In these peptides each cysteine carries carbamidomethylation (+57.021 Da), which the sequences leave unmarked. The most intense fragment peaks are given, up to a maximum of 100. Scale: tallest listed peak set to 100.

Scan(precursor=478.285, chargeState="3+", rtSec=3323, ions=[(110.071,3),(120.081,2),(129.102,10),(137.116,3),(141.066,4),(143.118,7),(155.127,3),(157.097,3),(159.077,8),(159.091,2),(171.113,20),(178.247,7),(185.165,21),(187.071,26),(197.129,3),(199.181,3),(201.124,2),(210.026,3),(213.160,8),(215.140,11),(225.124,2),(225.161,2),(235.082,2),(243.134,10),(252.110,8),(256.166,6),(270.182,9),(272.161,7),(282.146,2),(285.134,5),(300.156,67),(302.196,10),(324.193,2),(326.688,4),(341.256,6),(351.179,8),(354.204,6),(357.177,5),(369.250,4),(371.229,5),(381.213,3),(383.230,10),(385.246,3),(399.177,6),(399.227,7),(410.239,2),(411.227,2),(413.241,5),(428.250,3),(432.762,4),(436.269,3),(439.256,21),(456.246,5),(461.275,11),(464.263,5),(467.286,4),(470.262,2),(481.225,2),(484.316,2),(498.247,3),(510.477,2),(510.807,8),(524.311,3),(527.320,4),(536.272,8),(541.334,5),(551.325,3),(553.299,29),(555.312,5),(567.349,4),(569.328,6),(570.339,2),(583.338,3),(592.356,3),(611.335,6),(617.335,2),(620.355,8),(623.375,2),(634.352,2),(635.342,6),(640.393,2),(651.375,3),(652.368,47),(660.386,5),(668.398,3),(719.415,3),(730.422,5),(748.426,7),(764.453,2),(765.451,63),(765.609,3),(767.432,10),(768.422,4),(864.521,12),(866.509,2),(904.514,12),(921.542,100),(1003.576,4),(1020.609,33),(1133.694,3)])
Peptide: IGELVGVLVNHFK[Label:13C(6)15N(2)]
Confidence: high, 99%
Lower-ranked matches: none found
Molecular formula: C61[13C]6H109N15[15N]2O17
Theoretical neutral mass: 1431.8329 Da
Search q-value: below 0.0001
Observed mass: 1431.833 Da
Order not fixed by the main ion series: none
Fragment ions:
imm. H	110.071
imm. F	120.081
int(VG-28)	129.102
y(1)-18	137.116
a(2)	143.118
y(1)	155.127
int(VG)	157.097
int(GE-28)	159.077
b(2)	171.113
int(LV-28)	185.165
int(GE)	187.071
int(LV)	213.160
int(EL-28)	215.140
int(EL-18)	225.124
int(EL)	243.134
int(NH)	252.110
int(VGV)	256.166
int(LVG)	270.182
a(3)	272.161
b(3)-18	282.146
int(HF)	285.134
b(3)	300.156
y(2)	302.196
y(5)^2	326.688
int(VNH)	351.179
int(LVGV)	369.250
y(6)^2	383.230
a(4)	385.246
int(NHF)	399.177
int(GELV)	399.227
b(4)	413.241
y(7)^2	432.762
y(3)	439.256
y(8)^2	461.275
int(LVNH)	464.263
int(VNHF)	498.247
y(9)^2	510.807
y(4)-17	536.272
a(6)	541.334
b(6)-18	551.325
y(4)	553.299
y(10)^2	567.349
b(6)	569.328
y(5)-17	635.342
y(12)-18^2	651.375
y(5)	652.368
y(12)^2	660.386
b(7)	668.398
y(6)-17	748.426
y(6)	765.451
y(7)	864.521
y(8)-17	904.514
y(8)	921.542
y(9)-17	1003.576
y(9)	1020.609
y(10)	1133.694

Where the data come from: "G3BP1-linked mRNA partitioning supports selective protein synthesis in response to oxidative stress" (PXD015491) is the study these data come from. The sample is from Homo sapiens. Recorded for this sample: strain: PC-3; material: cells; extract: streptavidin pull-down of APEX-biotinylated proteins; silac mix: light empty-vector APEX control and heavy APEX-G3BP1. The proteins were cleaved with trypsin. The spectra come from Orbitrap Fusion Lumos, and fragmentation was by HCD.